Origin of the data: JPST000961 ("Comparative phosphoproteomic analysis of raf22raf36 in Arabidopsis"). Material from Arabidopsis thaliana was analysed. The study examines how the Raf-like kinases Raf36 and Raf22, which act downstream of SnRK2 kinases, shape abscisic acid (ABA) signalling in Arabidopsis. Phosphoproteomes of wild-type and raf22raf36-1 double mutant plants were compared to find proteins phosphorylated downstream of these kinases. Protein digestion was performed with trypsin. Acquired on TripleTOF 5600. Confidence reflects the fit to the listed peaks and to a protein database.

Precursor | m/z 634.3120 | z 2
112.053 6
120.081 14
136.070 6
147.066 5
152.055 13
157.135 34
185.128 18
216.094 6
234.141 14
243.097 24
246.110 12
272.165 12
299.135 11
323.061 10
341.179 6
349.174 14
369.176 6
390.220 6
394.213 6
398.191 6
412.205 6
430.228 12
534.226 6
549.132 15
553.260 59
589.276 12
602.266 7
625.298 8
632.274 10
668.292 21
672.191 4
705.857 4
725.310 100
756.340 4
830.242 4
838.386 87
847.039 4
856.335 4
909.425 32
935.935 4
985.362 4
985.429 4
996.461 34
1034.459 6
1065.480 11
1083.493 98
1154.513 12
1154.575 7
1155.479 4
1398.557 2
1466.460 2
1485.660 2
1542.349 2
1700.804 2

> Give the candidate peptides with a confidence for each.
IASSAIGDFGDSK
Confidence: 99%

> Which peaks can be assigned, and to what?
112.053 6 unknown
120.081 14 Imm-F
136.070 6 unknown
147.066 5 unknown
152.055 13 unknown
157.135 34 a(2)
185.128 18 b(2)
216.094 6 unknown
234.141 14 y(2)
243.097 24 unknown
246.110 12 internal ASS
272.165 12 b(3)
299.135 11 unknown
323.061 10 unknown
341.179 6 b(4)-H2O
349.174 14 y(3)
369.176 6 unknown
390.220 6 unknown
394.213 6 unknown
398.191 6 unknown
412.205 6 unknown
430.228 12 b(5)
534.226 6 unknown
549.132 15 unknown
553.260 59 y(5)
589.276 12 unknown
602.266 7 unknown
625.298 8 precursor-H2O^2
632.274 10 unknown
668.292 21 y(6)
672.191 4 unknown
705.857 4 unknown
725.310 100 y(7)
756.340 4 unknown
830.242 4 unknown
838.386 87 y(8)
847.039 4 unknown
856.335 4 unknown
909.425 32 y(9)
935.935 4 unknown
985.362 4 unknown
985.429 4 unknown
996.461 34 y(10)
1034.459 6 b(11)
1065.480 11 y(11)-H2O
1083.493 98 y(11)
1154.513 12 y(12)
1154.575 7 unknown
1155.479 4 unknown
1398.557 2 unknown
1466.460 2 unknown
1485.660 2 unknown
1542.349 2 unknown
1700.804 2 unknown

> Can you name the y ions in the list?
y2, y3, y5, y6, y7, y8, y9, y10, y11 and y12.